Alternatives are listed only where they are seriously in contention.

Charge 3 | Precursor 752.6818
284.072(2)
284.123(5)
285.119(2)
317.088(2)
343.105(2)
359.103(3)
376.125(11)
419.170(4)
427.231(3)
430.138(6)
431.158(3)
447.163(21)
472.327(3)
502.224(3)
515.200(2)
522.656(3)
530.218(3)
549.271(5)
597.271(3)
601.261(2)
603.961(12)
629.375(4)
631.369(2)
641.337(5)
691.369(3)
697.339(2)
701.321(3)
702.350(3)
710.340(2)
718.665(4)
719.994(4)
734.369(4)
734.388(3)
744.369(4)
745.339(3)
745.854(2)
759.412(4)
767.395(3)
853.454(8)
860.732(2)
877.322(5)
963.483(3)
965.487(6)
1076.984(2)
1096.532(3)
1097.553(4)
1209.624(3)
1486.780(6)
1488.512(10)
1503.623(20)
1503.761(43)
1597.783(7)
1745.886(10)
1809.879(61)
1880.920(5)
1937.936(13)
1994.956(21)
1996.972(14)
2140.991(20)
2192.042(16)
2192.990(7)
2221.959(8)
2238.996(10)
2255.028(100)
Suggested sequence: NM[Oxidation]GGAPDAM[Oxidation]VAIGADHEDIAIR (confidence 90%)
Modified residues: oxidation on M2 and oxidation on M9
Theoretical neutral mass: 2255.0311 Da
Error: -3.3 ppm
Share of listed intensity explained: 35%
Bonds covered: 10 of 21
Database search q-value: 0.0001
Protein match: Small ribosomal subunit protein uS2 (rpsB, B2UPX6)
Position in protein: 153-174
Species: Akkermansia muciniphila
Residues whose order the peaks leave open: N1-M2, P6-D7, A8-M9, V10-A11, G13-D15, H16-D18, I19-R22
Fragment matches: 1809.879 (y17); 447.163 (b5); 1994.956 (y20); 1937.936 (y19); 376.125 (b4); 1745.886 (y17-64); 853.454 (y7); 1597.783 (y15); 430.138 (b5-17); 1880.920 (y18); 877.322 (b9); 284.123 (int. APD); 419.170 (a5); 472.327 (y4); 431.158 (int. PDAM[Oxidation]); 1209.624 (y11); 1096.532 (y10); 427.231 (y7^2); 359.103 (b4-17); 601.261 (int. PDAM[Oxidation]VA)

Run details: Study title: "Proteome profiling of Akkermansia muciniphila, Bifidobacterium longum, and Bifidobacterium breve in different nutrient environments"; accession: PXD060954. The origin of the sample is Akkermansia muciniphila ATCC BAA-835. Sample details: strain: ATCC BAA-835; treatment: monoculture; medium: BHI base medium; material: cell pellet; time: 24 h. Proteins were digested with trypsin. Note that the instrument was timsTOF Pro.